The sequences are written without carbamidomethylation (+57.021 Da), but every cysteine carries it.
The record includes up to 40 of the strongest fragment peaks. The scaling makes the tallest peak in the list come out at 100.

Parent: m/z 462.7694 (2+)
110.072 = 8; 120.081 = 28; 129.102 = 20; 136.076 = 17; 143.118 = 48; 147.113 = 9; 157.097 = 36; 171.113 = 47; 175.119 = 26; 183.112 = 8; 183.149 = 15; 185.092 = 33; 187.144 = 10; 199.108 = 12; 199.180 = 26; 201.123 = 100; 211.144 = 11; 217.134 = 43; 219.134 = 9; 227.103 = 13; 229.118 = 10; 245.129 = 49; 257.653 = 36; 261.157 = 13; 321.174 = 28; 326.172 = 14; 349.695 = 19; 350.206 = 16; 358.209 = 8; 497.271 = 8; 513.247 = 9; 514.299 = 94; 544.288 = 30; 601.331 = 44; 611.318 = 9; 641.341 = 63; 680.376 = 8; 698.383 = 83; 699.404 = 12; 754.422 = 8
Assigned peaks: 129.10 is y1-18 | 143.12 is a2 | 147.11 is y1 | 171.11 is b2 | 321.17 is y5(2+) | 544.29 is y4 | 641.34 is y5 | 754.42 is y6
Assignment: AVLPPNWK (near certain, 98%)
Mods: none; Chemical formula: C45H69N11O10; Calculated mass: 923.5229 Da; Precursor error: +1.5 ppm; Explained intensity: 24%; Organism: Saccharomyces cerevisiae; Measured neutral mass: 923.524 Da; Residues whose order the peaks leave open: A1-V2, P5-W7

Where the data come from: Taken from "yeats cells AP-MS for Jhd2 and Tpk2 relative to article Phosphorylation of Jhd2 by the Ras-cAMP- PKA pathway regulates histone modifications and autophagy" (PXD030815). The sample derives from Saccharomyces cerevisiae. Sample conditions: material: affinity-purified protein complexes from cell lysate; medium: YPD rich medium; time: grown to OD600 1.0; extract: anti-FLAG or IgG bead affinity purification, on-bead trypsin digest. For digestion, trypsin was used. Acquisition details: instrument Q Exactive HF, fragmentation HCD.